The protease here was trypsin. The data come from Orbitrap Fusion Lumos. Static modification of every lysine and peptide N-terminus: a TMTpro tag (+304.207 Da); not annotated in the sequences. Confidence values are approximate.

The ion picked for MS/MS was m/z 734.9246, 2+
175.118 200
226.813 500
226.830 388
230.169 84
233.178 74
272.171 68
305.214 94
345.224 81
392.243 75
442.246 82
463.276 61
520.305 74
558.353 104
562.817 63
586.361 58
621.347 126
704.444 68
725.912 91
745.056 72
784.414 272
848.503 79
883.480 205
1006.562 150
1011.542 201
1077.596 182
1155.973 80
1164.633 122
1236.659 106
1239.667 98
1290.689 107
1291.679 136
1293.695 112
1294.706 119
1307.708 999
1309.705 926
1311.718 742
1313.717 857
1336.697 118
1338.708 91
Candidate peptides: {"SAGTYVQIVAR": "secure, 99%"}
Modified residues: only the fixed ones | Molecular formula: C59[13C]7H110N16[15N]2O19 | Monoisotopic mass: 1467.8370 Da | Mass error: -1.6 ppm | Intensity explained: 24% | Backbone bonds with an ion: 9 of 10 | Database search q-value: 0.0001 | Residues the ladder does not order: V9-A10
Peak labels: 175.12 = y1 | 345.22 = y3 | 586.36 = y5 | 848.50 = y7 | 1006.56 = y9 | 1077.60 = y10 | 392.24 = b1 | 463.28 = b2 | 520.31 = b3 | 621.35 = b4 | 784.41 = b5 | 883.48 = b6 | 1011.54 = b7 | 725.91 = prec-H2O++ | 305.21 = tag ion